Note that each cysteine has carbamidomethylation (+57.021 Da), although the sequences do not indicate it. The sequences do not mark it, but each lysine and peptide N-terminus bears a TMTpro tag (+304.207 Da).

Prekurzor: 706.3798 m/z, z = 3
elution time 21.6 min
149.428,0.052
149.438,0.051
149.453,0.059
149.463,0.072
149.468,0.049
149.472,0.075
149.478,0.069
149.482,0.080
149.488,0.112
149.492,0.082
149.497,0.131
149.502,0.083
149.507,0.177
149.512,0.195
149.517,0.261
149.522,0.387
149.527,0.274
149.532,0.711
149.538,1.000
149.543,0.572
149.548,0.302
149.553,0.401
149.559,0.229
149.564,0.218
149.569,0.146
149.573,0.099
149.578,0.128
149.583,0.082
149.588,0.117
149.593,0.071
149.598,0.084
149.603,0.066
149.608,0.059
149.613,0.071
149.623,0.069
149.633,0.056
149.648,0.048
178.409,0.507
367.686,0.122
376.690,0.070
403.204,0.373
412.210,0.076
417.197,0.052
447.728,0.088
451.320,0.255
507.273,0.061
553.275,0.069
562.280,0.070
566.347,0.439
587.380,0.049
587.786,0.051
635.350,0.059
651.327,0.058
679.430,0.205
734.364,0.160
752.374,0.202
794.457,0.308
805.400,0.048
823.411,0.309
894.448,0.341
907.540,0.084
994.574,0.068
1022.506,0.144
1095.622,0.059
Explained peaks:
* 451.320 = y1+
* 566.347 = y2+
* 679.430 = y3+
* 794.457 = y4+
* 907.540 = y5+
* 994.574 = y6+
* 1095.622 = y7+
* 507.273 = b2+
* 651.327 = b4+
* 752.374 = b5+
* 823.411 = b6+
* 894.448 = b7+
* 1022.506 = b8+
* 734.364 = b5-H2O+
* 805.400 = b6-H2O+
* 417.197 = internal TSLD
Interpretation: SDSGTAAQTSLDIDK
Posterior probability: 0.99
Modified residues: only the fixed ones; Molecular formula: C76[13C]14H151N19[15N]4O34; Monoisotopic mass: 2116.1145 Da; Precursor mass error: +1.5 ppm; Bonds covered: 12 of 14; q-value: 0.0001; Protein match: BRCA1-A complex subunit RAP80 (UIMC1, Q96RL1); Residues: 545-559; Protein's organism: Homo sapiens; Order not fixed by the main ion series: S1-D2, S3-G4

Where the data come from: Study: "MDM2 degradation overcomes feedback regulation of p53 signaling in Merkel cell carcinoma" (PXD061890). The sample was sourced from Homo sapiens. The study tests whether degrading MDM2 (KTX-049, KT-253) activates p53 more potently than inhibiting it (DS-3032) in Merkel cell carcinoma. In this dataset, virus-positive MCC cell lines MKL-1 and WaGa were treated in triplicate with DMSO, KTX-049 or DS-3032 for 1 or 24 h. Their proteomes were profiled by TMT multiplexing, with each run being one fraction of a cell-line plex. Proteolysis was carried out with trypsin. Fragmentation was carried out by HCD, with Orbitrap Fusion Lumos as the instrument.